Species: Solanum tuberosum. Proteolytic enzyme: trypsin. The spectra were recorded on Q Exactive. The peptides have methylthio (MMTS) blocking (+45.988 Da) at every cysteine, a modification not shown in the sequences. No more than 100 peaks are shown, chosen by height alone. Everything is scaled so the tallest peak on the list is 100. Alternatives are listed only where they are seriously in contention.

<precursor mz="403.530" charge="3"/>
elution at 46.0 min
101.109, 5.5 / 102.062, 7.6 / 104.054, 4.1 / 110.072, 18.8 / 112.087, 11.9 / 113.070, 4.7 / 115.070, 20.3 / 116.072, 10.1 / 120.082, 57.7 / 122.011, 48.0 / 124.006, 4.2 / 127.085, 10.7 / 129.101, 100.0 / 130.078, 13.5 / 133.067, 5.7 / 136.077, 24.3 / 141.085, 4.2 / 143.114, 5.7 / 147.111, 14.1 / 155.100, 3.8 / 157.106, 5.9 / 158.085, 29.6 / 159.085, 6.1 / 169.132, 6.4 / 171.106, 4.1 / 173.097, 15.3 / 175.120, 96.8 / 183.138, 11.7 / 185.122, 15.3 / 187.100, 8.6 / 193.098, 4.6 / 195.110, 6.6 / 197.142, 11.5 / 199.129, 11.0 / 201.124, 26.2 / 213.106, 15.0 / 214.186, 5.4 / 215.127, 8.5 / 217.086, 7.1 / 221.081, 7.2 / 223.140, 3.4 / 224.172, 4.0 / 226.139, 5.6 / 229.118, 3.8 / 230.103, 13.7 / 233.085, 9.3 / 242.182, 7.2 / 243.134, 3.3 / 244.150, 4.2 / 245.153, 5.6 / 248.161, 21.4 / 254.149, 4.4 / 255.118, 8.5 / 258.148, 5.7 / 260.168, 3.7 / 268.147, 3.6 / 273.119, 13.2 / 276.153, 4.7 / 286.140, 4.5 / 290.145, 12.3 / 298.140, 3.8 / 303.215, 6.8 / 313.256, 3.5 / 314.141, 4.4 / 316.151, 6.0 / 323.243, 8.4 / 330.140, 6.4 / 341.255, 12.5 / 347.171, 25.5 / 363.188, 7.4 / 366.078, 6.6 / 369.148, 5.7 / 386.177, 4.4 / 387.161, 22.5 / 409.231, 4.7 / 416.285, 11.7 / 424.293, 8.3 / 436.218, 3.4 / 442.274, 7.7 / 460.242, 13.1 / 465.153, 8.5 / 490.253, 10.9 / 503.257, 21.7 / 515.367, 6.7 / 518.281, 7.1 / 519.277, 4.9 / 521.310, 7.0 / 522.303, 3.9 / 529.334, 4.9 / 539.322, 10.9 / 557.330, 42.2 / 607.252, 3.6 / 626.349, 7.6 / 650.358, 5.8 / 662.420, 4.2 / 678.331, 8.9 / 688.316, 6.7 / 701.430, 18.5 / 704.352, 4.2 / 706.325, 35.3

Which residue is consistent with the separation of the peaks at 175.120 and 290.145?
Gap: 115.025 | Match: aspartate (D) | Residue mass: 115.027

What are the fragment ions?
y1+ +R at 175.120, y2+ +D at 290.145, y3+ +G at 347.171, y5+ +VG at 503.257, b3+ +KLV at 341.255, b5+ +TD at 557.330, b6+ +C at 706.325, y2-NH3+ at 273.119, y3-NH3+ at 330.140, y4-H2O+ at 386.177, y4-NH3+ at 387.161, b3-H2O+ at 323.243, b4-H2O+ at 424.293, b5-H2O+ at 539.322, b6-H2O+ at 688.316, a1+ at 101.109, a3+ at 313.256, a5+ at 529.334, a6+ at 678.331, internal-VTD-H2O at 298.140, internal-VTD at 316.151, internal-TDC at 366.078, Imm-R-NH3 at 112.087

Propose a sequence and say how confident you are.
1. KLVTDCVGGDR, almost certain

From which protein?
Gamma interferon inducible lysosomal thiol reductase family protein (LOC102604365, M1BU83), residues 263 to 273.